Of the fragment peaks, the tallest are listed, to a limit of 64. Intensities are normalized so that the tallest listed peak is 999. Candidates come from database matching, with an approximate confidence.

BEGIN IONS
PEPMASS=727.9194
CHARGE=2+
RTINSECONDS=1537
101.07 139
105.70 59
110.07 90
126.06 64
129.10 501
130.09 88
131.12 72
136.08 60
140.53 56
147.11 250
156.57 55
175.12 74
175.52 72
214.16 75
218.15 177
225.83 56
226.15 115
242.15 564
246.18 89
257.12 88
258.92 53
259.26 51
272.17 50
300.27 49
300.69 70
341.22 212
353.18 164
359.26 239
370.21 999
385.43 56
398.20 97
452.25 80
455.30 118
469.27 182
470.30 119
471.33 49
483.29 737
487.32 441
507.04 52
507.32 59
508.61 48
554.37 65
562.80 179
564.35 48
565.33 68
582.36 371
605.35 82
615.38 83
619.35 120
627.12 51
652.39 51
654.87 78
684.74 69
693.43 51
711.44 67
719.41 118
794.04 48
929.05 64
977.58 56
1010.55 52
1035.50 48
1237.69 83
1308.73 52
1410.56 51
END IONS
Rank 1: KVGIRETPENLAK, 90%
Modifications: none; Monoisotopic mass: 1453.8253 Da; Mass error: -0.7 ppm; Matched intensity: 20%; Bonds covered: 4 of 12; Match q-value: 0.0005; Taxon: Homo sapiens; Neutral mass: 1453.824 Da; Order taken from the database: K1-E9
Marked peaks: 129.10 y1-H2O, 130.09 y1-NH3, 147.11 y1, 218.15 y2, 562.80 b10²⁺, 619.35 b11²⁺, 654.87 b12²⁺, 719.41 p-NH3²⁺, 1010.55 b9, 1237.69 b11, 1308.73 b12

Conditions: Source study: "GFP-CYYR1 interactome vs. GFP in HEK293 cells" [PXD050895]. Sample organism: Homo sapiens. The study asks which proteins interact with the previously uncharacterised protein CYYR1. HEK293 cells were transfected with GFP-CYYR1 or GFP alone, and lysates were purified on GFP-Trap resin and compared by label-free quantitative proteomics, with five biological replicates per condition. GFP-Trap pull-down from transfected HEK293 lysates, on-bead trypsin/LysC digestion, C18 StageTip desalting; nanoLC (50 cm C18, 91 min gradient) on Q Exactive HF-X, data-dependent top-20 HCD, label-free quantification. Experimental condition: strain: HEK293; material: cell lysate; extract: GFP-Trap affinity pull-down. Protease used: trypsin. Instrument = Q Exactive HF-X; fragmentation = HCD.